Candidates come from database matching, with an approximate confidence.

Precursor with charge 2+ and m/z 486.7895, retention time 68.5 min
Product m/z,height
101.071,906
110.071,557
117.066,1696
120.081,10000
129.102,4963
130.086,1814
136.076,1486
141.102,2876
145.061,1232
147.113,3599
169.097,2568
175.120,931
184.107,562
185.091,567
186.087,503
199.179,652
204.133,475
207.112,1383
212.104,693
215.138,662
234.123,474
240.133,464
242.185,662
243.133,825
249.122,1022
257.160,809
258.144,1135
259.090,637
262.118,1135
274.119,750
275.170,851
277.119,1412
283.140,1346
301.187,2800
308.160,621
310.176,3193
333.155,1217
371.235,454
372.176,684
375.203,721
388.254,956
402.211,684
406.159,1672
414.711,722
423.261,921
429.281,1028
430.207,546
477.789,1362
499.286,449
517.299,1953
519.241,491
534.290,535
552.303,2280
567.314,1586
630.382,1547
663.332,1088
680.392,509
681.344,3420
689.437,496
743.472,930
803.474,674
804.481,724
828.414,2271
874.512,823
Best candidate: QTLLEIQK (99%)
Chemical formula: C43H77N11O14 | Calculated monoisotopic mass: 971.5651 Da | Precursor error: -0.7 ppm | Intensity explained: 28% | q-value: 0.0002 | Source protein: Chloride channel CLIC-like protein 1 (Clcc1, Q99LI2) | Measured neutral mass: 971.564 Da
Peak assignments: 101.07 [a(1)]; 129.10 [y(1)-H2O]; 130.09 [y(1)-NH3]; 147.11 [y(1)]; 212.10 [b(2)-H2O]; 257.16 [y(2)-H2O]; 258.14 [y(2)-NH3]; 275.17 [y(2)]; 371.24 [y(3)-NH3]; 388.25 [y(3)]; 477.79 [prec-H2O++]; 499.29 [y(4)-H2O]; 517.30 [y(4)]; 567.31 [b(5)-H2O]; 630.38 [y(5)]; 680.39 [b(6)-H2O]; 743.47 [y(6)]
Another precursor seems to contribute: GSFEEIYK/2 at m/z 486.74, with 145.06 [b(2)]; 310.18 [y(2)]; 423.26 [y(3)]; 552.30 [y(4)]; 681.34 [y(5)]; 828.41 [y(6)]

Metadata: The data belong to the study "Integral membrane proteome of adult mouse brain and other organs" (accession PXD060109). Taxon: Mus musculus. Sample conditions: genotype: wild type; material: kidney; extract: integral membrane fraction (carbonate-extracted); time: adult. Proteins were proteolysed with trypsin.